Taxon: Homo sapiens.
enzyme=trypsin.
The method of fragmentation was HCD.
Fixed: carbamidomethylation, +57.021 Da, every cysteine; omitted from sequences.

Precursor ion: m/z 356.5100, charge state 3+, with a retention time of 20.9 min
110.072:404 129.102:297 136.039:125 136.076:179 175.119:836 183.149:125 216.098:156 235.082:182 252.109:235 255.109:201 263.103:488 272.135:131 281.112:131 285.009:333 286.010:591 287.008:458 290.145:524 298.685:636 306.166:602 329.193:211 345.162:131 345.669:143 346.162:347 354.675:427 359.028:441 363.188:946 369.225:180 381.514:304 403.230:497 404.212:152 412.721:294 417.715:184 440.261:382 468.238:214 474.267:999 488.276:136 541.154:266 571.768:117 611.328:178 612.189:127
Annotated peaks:
  175.12 y1 +R
  290.15 y2 +D
  403.23 y3 +I
  474.27 y4 +A
  611.33 y5 +H
  306.17 y5^2
  363.19 y6^2 +N
  412.72 y7^2 +V
  272.14 y2-H2O
  354.68 y6-NH3^2
  404.21 y7-NH3^2
  468.24 y8-H2O^2
  216.10 a2
  252.11 internal NH
  110.07 H immonium
Proposed peptide: NEVNHAIDR - 90%
Mods: none
Chemical formula: C43H70N16O16
Mass error: -6.9 ppm
Intensity explained: 50%
Protein: Leucine-rich repeat-containing protein 1 (LRRC1, Q9BTT6)
Taxon: Homo sapiens
Observed mass: 1066.508 Da
Stretches of unproven order: N1-E2